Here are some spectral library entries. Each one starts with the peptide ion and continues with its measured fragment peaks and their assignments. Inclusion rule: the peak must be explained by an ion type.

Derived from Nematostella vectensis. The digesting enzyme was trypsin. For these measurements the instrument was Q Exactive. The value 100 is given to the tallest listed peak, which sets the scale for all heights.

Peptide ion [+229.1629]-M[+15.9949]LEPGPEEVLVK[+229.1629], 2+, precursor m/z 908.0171
230.1693	100	whole tag
376.2742	74	y1
377.2032	15	b1
381.1756	8	int EPGP
426.2896	17	b2-CH4SO
475.3423	27	y2
490.2890	6	b2
510.2180	8	int PGPEE
555.3318	89	b3-CH4SO
588.4252	20	y3
598.8562	9	y9++
619.3298	35	b3
687.4943	13	y4
816.5358	9	y5
1042.6324	8	y7
1064.5405	11	b8-CH4SO
1099.6521	10	y8
1163.6090	9	b9-CH4SO
1196.7035	72	y9
1276.6932	11	b10-CH4SO
1375.7664	9	b11-CH4SO
Confidence: 0.99

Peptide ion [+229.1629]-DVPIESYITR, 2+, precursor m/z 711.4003
102.0549	9	imm. E
112.0869	9	imm. R-NH3
136.0752	49	imm. Y
158.0919	11	y1-NH3
175.1182	67	y1
183.1489	5	int PI-CO
187.1432	6	int IT-CO
197.1277	5	int VP
211.1434	5	int PI
215.1385	10	int IT
230.1692	57	whole tag
251.1023	5	int SY
259.1390	16	y2-NH3
276.1658	8	y2
340.1848	6	int PIE
345.1956	100	b1
416.2693	31	a2
427.2169	5	int PIES
444.2640	46	b2
541.3141	4	b3
626.4062	5	a4
639.3434	26	y5
654.3995	15	b4
702.3913	15	parent-H2O++
755.4486	4	a5
768.3861	5	y6
783.4400	12	b5
852.4649	17	b6-H2O
870.4734	27	b6
960.5095	4	y8-H2O
978.5213	71	y8
1005.5378	6	a7
1015.5210	11	b7-H2O
1033.5382	22	b7
1077.5883	61	y9
1146.6177	7	b8
Confidence: 0.90

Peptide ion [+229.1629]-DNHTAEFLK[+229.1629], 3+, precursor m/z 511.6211
102.0549	4	imm. E
110.0712	70	imm. H
120.0806	23	imm. F
145.0966	11	int TA-CO
173.0914	16	int TA
201.0862	5	int AE
230.1693	29	whole tag
252.1080	4	int NH
289.6467	3	b3-H2O++
302.1333	4	int TAE
345.1958	25	b1
348.1538	3	int AEF
376.2742	90	y1
431.2435	10	a2
459.2382	65	b2
489.3581	68	y2
568.3019	84	a3
579.2696	13	b3-NH3
596.2965	100	b3
636.4258	56	y3
669.3493	22	a4
679.3333	85	b4-H2O
697.3436	59	b4
740.3863	4	a5
747.4572	10	y4-H2O
750.3702	33	b5-H2O
765.4672	40	y4
768.3802	23	b5
836.5044	35	y5
869.4282	9	a6
879.4124	22	b6-H2O
897.4236	37	b6
937.5518	6	y6
1016.4952	3	a7
1026.4805	5	b7-H2O
1044.4911	5	b7
Confidence: 0.99

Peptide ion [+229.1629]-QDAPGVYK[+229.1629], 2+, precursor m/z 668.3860
136.0753	7	imm. Y
230.1692	88	whole tag
254.1488	3	int PGV
330.2323	11	a1
358.2271	22	b1
376.2743	33	y1
473.2539	100	b2
516.2956	8	a3
539.3368	26	y2
544.2905	39	b3
638.4065	4	y3
641.3422	2	b4
695.4253	8	y4
698.3633	9	b5
769.4372	10	a6
792.4779	63	y5
797.4329	13	b6
863.5143	35	y6
960.4910	6	b7
978.5433	14	y7
Confidence: 0.99